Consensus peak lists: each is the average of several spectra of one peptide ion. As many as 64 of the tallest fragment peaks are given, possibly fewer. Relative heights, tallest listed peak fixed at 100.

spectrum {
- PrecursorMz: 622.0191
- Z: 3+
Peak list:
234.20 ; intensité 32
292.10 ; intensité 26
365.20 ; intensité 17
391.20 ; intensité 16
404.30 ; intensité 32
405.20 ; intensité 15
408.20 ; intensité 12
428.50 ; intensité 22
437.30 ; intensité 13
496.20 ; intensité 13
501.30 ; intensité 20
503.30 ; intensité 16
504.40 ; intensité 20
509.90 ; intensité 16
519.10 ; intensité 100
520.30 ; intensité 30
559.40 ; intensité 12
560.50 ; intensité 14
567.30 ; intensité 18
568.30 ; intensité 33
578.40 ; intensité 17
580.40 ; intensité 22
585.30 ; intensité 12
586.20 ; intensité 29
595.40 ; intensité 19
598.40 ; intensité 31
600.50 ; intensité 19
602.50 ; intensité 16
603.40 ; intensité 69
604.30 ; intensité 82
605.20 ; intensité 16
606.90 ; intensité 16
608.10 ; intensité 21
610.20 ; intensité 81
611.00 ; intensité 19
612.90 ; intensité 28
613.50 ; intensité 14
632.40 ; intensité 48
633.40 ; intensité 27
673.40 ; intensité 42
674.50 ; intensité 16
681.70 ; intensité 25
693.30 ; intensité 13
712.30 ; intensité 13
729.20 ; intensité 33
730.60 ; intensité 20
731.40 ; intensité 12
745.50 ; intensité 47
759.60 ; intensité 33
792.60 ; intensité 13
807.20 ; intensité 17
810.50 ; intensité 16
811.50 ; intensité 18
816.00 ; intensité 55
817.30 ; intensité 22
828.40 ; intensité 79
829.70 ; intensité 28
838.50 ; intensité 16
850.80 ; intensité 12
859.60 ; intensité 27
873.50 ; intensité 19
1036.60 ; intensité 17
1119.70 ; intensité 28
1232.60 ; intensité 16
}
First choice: STNSILLVYQILDGLSK, near certain
Modifications: none | Calculated mass: 1863.0353 Da | Explained intensity: 48% | Protein's organism: Schizosaccharomyces pombe
What each peak is: [(234.20, "y2"), (404.30, "y4"), (437.30, "y8^2+"), (501.30, "y5-18"), (503.30, "b5"), (519.10, "y9^2+"), (560.50, "b10^2+"), (568.30, "y10^2+"), (598.40, "b6-18"), (608.10, "b11-18^2+"), (632.40, "y6"), (673.40, "b12^2+"), (681.70, "y12^2+"), (745.50, "y7"), (759.60, "b14^2+"), (807.20, "b15-18^2+"), (810.50, "b8-18"), (816.00, "b15^2+"), (828.40, "b8"), (829.70, "y15-18^2+"), (838.50, "y15^2+"), (859.60, "b16^2+"), (873.50, "y8"), (1036.60, "y9"), (1119.70, "b10")]

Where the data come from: organism=Schizosaccharomyces pombe. MS/MS fragmentation: CID. Low-resolution MS/MS; allow 0.5 m/z on fragment masses.